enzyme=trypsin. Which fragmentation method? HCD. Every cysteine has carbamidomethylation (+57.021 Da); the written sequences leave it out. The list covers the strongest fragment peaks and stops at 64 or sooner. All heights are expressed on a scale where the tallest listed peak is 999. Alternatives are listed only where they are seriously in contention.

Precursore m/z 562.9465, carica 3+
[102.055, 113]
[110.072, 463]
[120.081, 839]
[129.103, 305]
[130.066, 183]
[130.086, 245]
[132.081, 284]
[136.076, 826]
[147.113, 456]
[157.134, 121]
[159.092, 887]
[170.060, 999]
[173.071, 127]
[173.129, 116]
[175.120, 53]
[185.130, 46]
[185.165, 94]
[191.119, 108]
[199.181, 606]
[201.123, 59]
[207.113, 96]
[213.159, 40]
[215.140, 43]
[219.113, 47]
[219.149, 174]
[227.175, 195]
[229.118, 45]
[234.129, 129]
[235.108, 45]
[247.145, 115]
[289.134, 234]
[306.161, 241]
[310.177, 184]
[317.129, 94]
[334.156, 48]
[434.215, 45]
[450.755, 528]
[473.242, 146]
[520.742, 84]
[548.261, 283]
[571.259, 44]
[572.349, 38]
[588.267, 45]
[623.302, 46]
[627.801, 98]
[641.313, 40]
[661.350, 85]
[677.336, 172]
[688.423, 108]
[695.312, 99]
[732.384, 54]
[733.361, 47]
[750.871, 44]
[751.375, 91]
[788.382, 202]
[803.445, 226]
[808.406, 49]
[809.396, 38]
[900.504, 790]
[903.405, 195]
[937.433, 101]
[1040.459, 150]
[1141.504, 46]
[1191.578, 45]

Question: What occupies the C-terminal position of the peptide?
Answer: Lysine, symbol K.

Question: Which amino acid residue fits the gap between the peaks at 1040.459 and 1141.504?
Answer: The gap equals 101.045 and corresponds to threonine (T), which has a residue mass of 101.048.

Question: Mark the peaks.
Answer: imm H = 110.072, imm F = 120.081, y1-H2O = 129.103, y1-NH3 = 130.086, imm Y = 136.076, y1 = 147.113, imm W = 159.092, int. SL-CO = 173.129, int. VL-CO = 185.165, int. SL = 201.123, int. VL = 213.159, int. LT = 215.140, int. FV-CO = 219.149, int. LD = 229.118, int. FV = 247.145, a2 = 306.161, y2 = 310.177, b2 = 334.156, y3 = 473.242, y8++ = 520.742, y9++ = 571.259, y4 = 588.267, y10++ = 627.801, y11++ = 677.336, y12++ = 750.871, y6 = 788.382, y7 = 903.405, y8 = 1040.459, y9 = 1141.504

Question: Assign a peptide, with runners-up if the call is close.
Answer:
1. WFVLTHN[+0.9840]SLDYYK: 99%

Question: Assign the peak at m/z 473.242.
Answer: The peak at m/z 473.242 comes from y3, that is, the last 3 residues (YYK), charge 1+.

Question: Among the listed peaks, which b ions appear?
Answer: b2.